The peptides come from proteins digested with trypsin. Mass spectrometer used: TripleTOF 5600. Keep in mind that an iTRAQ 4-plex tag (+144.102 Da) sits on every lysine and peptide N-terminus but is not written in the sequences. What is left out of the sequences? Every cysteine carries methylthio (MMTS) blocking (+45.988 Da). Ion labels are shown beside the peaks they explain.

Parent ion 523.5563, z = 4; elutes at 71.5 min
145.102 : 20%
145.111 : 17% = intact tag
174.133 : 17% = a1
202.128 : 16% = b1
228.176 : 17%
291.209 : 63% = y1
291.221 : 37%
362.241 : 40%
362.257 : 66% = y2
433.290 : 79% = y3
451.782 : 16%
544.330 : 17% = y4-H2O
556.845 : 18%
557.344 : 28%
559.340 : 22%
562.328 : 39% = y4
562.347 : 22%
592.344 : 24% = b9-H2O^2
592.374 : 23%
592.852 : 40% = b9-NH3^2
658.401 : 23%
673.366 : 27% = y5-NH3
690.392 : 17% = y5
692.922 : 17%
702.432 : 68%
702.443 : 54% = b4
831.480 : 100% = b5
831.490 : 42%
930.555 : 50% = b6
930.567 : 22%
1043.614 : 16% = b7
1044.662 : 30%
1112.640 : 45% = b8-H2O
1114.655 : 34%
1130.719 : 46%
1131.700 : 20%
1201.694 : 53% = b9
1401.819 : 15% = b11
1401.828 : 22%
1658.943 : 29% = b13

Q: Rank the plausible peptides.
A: GLKDEVLSALSQEAAK (prob. 0.99)

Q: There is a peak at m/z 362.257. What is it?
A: m/z 362.257 is identified as y2, representing the last 2 residues (AK), charge 1+.

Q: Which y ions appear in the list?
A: y1, y2, y3, y4 and y5.

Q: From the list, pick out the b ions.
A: b1, b4, b5, b6, b7, b9, b11 and b13.

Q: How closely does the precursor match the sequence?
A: The error is +0.6 ppm relative to the theoretical m/z of 523.5560.